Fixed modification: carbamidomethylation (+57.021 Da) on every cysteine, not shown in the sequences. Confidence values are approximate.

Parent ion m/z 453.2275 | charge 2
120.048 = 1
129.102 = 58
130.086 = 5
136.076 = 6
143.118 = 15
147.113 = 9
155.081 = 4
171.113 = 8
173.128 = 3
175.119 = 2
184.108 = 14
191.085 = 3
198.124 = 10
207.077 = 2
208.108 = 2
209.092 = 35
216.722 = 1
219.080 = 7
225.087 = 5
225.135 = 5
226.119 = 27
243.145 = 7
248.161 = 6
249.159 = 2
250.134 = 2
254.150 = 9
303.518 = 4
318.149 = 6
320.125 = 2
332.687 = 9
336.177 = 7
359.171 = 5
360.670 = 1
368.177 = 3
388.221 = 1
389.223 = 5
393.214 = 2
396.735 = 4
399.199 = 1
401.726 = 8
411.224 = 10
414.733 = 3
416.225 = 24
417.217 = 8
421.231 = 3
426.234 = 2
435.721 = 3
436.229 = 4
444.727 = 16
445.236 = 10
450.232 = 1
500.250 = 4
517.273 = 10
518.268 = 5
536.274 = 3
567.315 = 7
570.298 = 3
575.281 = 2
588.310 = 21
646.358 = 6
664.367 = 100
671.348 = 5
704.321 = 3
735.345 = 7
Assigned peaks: 175.119 is y1+ +R, 416.225 is y4+ +PSG, 517.273 is y5+ +T, 588.310 is y6+ +A, 735.345 is y7+ +M(ox), 368.177 is y7++, 171.113 is b2+ +GL, 318.149 is b3+ +M(ox), 399.199 is y4-NH3+, 500.250 is y5-NH3+, 250.134 is y5-H2O++, 570.298 is y6-H2O+, 671.348 is y7-CH4SO+, 336.177 is y7-CH4SO++, 359.171 is y7-H2O++, 254.150 is b3-CH4SO+, 426.234 is b5-CH4SO+, 143.118 is a2+, 421.231 is parent-CH4SO++
Proposed sequence: GLM(ox)ATPSGR (highly likely, 90%)
Mods: oxidation on M3 | Elemental formula: C36H64N12O13S | Error: -3.5 ppm | Matched intensity: 24% | Cleavages seen: 5 of 8 | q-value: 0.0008 | Protein match: DNA-directed RNA polymerase subunit beta' (rpoC, A0ABT6T964) | Residues: 750-758 | Observed mass: 904.440 Da

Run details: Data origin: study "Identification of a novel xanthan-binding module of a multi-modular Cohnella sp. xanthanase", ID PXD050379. The sample derives from Cohnella sp. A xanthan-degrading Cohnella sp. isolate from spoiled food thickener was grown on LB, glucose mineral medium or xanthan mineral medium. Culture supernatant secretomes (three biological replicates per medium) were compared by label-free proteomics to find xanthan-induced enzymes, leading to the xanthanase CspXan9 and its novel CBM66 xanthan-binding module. Sample details: strain: 56 VKM B-36720; genome: JAZDQE000000000; material: culture supernatant (secretome); extract: in-gel tryptic digest. Enzyme used for proteolysis: trypsin. The instrument in this experiment was Q Exactive HF; ions were fragmented by HCD.